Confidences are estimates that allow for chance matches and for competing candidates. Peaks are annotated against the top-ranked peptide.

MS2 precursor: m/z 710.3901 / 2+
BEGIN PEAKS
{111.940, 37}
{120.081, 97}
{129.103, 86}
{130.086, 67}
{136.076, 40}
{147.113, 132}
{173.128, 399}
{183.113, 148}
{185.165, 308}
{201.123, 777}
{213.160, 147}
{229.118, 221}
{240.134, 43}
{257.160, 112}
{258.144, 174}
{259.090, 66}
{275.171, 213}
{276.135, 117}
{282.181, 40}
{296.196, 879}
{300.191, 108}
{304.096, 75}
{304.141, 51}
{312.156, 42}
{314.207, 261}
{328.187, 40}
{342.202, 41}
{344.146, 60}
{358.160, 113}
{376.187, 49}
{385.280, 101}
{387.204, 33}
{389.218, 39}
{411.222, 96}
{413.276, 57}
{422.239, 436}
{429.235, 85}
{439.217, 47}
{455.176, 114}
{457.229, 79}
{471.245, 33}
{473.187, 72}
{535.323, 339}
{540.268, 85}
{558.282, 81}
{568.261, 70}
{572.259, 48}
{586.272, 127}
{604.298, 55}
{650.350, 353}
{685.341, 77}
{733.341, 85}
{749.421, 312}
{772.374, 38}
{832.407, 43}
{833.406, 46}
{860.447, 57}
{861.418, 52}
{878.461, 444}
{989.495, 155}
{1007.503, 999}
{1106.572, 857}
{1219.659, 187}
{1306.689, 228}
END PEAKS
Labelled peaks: {"y1": 147.11, "y2": 275.17, "y3": 422.24, "y4": 535.32, "y5": 650.35, "y6": 749.42, "y7": 878.46, "y8": 1007.50, "y9": 1106.57, "y10": 1219.66, "y11": 1306.69, "b2": 201.12, "b3": 314.21, "b4": 413.28, "y1-H2O": 129.10, "y1-NH3": 130.09, "y2-H2O": 257.16, "y2-NH3": 258.14, "y7-H2O": 860.45, "y8-H2O": 989.50, "b2-H2O": 183.11, "b3-H2O": 296.20, "a2": 173.13, "a4": 385.28, "internal IV-CO": 185.17, "internal IV": 213.16, "internal VE": 229.12, "internal EE": 259.09, "internal FQ": 276.14, "internal SIV-H2O": 282.18, "internal SIV": 300.19, "internal VDL": 328.19, "internal IVE": 342.20, "internal EVD": 344.15, "internal VEE": 358.16, "internal DLF": 376.19, "internal LFQ": 389.22, "internal SIVE": 429.24, "internal VEEV": 457.23, "internal IVEE": 471.25, "internal EEVD": 473.19, "immonium F": 120.08}
Rank 1: ISIVEEVDLFQK
Match probability: 0.99
Modified residues: none; Theoretical neutral mass: 1418.7657 Da; Mass error: -0.0 ppm; Matched intensity: 87%; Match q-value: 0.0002; Residues whose order the peaks leave open: none

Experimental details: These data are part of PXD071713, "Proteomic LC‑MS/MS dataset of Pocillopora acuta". Origin (species): Pocillopora acuta. Conditions of this sample: material: whole larvae (pool of 10); time: stage 4 settler. Enzyme: trypsin. How were the spectra acquired? On Q Exactive HF, using HCD.